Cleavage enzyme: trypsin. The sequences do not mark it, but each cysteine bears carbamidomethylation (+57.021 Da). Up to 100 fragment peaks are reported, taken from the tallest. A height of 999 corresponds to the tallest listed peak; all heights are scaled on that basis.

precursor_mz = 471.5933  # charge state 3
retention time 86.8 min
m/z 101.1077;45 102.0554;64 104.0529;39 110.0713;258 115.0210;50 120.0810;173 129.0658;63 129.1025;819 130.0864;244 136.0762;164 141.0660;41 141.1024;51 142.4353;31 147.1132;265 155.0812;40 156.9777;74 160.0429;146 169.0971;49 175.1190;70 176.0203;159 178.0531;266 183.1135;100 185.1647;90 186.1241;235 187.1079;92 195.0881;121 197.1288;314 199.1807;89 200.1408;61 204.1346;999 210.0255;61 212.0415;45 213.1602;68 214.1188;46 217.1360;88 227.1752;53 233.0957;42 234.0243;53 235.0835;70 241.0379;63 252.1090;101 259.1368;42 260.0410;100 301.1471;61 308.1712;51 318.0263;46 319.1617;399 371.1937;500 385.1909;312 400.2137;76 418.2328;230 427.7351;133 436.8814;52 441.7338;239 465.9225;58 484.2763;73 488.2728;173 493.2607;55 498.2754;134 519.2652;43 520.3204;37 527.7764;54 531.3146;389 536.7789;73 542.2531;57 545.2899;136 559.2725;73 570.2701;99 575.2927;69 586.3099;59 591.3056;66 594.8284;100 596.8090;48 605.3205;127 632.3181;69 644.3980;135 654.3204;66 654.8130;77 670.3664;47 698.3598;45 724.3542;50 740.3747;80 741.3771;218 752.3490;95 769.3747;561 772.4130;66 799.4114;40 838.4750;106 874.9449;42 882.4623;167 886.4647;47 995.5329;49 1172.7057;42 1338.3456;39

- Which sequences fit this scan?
  [Gln->pyro-Glu]-QLVNHGHILVDGK (firm, 99%)

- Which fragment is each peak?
  y2 204.13 | y1-H2O 129.10 | b7 769.37 | y3 319.16 | y5 531.31 | a2 197.13 | b7^2 385.19 | y1 147.11 | immonium H 110.07 | y1-NH3 130.09 | b8^2 441.73 | y2-H2O 186.12 | y4 418.23 | a7 741.38 | y9^2 488.27 | b8 882.46 | y10^2 545.29 | y6 644.40 | b9^2 498.28 | b11^2 605.32 | HG internal 195.09 | y8 838.48 | NH internal 252.11 | y11^2 594.83 | b7-NH3 752.35 | y2-NH3 187.11 | LV-CO internal 185.16 | IL-CO internal 199.18 | y10-NH3^2 536.78 | b6 632.32 | b5 575.29 | LV internal 213.16 | y11-NH3^2 586.31 | parent-NH3^3 465.92 | IL internal 227.18 | GHI internal 308.17 | b11-NH3^2 596.81 | VN internal 214.12 | immonium K 101.11

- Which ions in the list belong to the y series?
  y1, y2, y3, y4, y5, y6, y8, y9, y10 and y11.

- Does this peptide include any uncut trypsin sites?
  No missed cleavages.

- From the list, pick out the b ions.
  b5, b6, b7, b8, b9 and b11.

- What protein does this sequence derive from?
  Small ribosomal subunit protein uS4 (rpsD, P66562), residues 112 to 124.